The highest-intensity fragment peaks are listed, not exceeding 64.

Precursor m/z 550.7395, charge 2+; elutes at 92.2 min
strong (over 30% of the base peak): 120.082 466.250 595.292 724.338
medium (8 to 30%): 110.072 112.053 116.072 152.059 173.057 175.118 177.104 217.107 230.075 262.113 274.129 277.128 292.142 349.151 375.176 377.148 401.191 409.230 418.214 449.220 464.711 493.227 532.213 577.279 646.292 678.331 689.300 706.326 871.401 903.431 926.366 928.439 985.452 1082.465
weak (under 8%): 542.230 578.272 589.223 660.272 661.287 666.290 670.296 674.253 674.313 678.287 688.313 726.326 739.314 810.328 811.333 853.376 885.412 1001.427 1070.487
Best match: N(deam)GGFEEGPHR
Confidence in the match: confident, 99%
Modified residues: deamidation on N1 | Molecular formula: C46H65N15O17 | Theoretical neutral mass: 1099.4683 Da | From protein: F17A17.37 protein (ATHA2-1, Q9SFB1) | Organism: Arabidopsis thaliana | Residues the ladder does not order: P8-H9
Annotated peaks: y1 (175.118) | y3 (409.230) | y4 (466.250) | y5 (595.292) | y6 (724.338) | y7 (871.401) | y8 (928.439) | y8++ (464.711) | y9 (985.452) | y9++ (493.227) | b2 (173.057) | b3 (230.075) | b4 (377.148) | b9 (926.366) | y4-NH3 (449.220) | y5-H2O (577.279) | y5-NH3 (578.272) | y6-H2O (706.326) | b7-H2O (674.253) | a4 (349.151) | precursor-NH3++ (542.230) | int(GPH) (292.142) | imm. H (110.072) | imm. F (120.082)

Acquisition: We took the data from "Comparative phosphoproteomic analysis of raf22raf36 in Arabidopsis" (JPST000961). Source organism: Arabidopsis thaliana. The study examines how the Raf-like kinases Raf36 and Raf22, which act downstream of SnRK2 kinases, shape abscisic acid (ABA) signalling in Arabidopsis. Phosphoproteomes of wild-type and raf22raf36-1 double mutant plants were compared to find proteins phosphorylated downstream of these kinases. The digestion used trypsin. The instrument used was TripleTOF 5600.